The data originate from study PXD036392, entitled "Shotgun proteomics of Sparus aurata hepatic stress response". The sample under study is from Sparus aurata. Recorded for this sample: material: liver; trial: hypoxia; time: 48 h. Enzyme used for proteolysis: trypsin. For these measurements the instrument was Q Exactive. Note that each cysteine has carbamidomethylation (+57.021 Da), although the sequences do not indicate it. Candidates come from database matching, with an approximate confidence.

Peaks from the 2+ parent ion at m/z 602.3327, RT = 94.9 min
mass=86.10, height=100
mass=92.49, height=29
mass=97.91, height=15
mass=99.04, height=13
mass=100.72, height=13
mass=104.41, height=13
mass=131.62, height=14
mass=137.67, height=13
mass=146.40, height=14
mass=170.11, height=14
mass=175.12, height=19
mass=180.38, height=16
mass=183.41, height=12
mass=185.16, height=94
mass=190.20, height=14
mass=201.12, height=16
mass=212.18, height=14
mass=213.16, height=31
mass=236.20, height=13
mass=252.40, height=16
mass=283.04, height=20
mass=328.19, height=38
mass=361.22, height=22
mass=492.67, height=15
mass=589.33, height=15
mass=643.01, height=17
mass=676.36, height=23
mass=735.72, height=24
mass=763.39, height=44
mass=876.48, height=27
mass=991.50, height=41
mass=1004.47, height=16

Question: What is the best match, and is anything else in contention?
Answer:
1. LVDLSSLDSVR (prob. 0.99)

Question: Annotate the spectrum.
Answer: 86.10 imm(L/I); 175.12 y1; 185.16 a2; 201.12 internal LS; 213.16 b2; 328.19 b3; 361.22 y3; 589.33 y5; 676.36 y6; 763.39 y7; 876.48 y8; 991.50 y9